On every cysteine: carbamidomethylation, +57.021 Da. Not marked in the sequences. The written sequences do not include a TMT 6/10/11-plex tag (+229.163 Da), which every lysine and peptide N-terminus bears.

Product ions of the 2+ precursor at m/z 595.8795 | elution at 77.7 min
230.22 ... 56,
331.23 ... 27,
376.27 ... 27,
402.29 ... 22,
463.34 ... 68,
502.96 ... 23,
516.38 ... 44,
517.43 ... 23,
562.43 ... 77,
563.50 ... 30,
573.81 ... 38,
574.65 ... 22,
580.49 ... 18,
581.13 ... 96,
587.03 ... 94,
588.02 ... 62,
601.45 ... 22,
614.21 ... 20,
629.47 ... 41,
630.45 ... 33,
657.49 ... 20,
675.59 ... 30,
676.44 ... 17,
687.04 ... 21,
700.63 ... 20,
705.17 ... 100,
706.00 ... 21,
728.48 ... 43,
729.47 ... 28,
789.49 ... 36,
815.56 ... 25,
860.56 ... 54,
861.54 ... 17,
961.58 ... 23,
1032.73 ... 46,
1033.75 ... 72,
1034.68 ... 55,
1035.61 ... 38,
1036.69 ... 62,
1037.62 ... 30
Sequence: TANIVSK [confident, 99%]
Molecular formula: C47[13C]8H97N11[15N]2O15
Calculated monoisotopic mass: 1189.7436 Da
Intensity explained: 43%
Bonds covered: 6 of 6
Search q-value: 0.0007
Species: Homo sapiens
Stretches of unproven order: none
Ion assignments: 331.23 -> b1 | 376.27 -> y1 | 402.29 -> b2 | 463.34 -> y2 | 516.38 -> b3 | 562.43 -> y3 | 563.50 -> y3 iso1 | 587.03 -> precursor-H2O++ | 601.45 -> a4 | 629.47 -> b4 | 657.49 -> y4-H2O | 675.59 -> y4 | 676.44 -> y4 iso1 | 728.48 -> b5 | 789.49 -> y5 | 815.56 -> b6 | 860.56 -> y6 | 861.54 -> y6 iso1

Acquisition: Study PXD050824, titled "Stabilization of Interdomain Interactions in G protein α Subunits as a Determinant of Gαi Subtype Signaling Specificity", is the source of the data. The sample is from Homo sapiens. The proteins underwent trypsin digestion. For these measurements the instrument was Orbitrap Fusion and fragmentation was done by CID. MS2 resolution: low (0.5 m/z tolerance).